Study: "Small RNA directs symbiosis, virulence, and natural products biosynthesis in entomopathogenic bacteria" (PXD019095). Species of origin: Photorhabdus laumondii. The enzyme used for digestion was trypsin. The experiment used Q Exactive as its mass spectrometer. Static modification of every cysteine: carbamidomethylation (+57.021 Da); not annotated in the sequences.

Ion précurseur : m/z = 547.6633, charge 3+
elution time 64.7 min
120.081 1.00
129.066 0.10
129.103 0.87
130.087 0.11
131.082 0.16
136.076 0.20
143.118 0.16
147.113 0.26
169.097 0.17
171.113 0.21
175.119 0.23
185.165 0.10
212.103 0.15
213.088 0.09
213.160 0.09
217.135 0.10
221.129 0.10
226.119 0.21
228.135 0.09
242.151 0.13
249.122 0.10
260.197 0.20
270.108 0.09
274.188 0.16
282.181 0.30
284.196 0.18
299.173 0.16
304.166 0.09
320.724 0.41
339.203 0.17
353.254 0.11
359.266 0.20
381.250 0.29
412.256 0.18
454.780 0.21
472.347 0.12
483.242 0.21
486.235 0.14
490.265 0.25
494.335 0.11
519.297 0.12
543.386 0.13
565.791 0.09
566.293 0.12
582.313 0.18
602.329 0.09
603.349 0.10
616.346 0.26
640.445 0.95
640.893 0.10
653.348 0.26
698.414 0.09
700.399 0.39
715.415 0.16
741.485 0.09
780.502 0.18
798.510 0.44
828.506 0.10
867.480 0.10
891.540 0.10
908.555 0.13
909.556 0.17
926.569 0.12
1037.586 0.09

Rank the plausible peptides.
LGLQFGVQGTPAIVLK
Estimated probability: 99%

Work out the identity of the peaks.
m/z 147.11: y1
m/z 260.20: y2
m/z 359.27: y3
m/z 472.35: y4
m/z 543.39: y5
m/z 640.45: y6
m/z 320.72: y6(2+)
m/z 741.49: y7
m/z 798.51: y8
m/z 926.57: y9
m/z 171.11: b2
m/z 284.20: b3
m/z 412.26: b4
m/z 616.35: b6
m/z 715.42: b7
m/z 129.10: y1-H2O
m/z 130.09: y1-NH3
m/z 780.50: y8-H2O
m/z 908.56: y9-H2O
m/z 454.78: y9-H2O(2+)
m/z 143.12: a2
m/z 169.10: int. PA
m/z 185.17: int. IV-CO
m/z 213.16: int. IV
m/z 228.14: int. VQ
m/z 242.15: int. LQ
m/z 282.18: int. PAI
m/z 299.17: int. GLQ
m/z 304.17: int. FGV
m/z 381.25: int. PAIV
m/z 494.34: int. PAIVL
m/z 120.08: imm. F

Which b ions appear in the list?
b2, b3, b4, b6 and b7.

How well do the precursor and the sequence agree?
+1.2 ppm, based on a calculated m/z of 547.6627.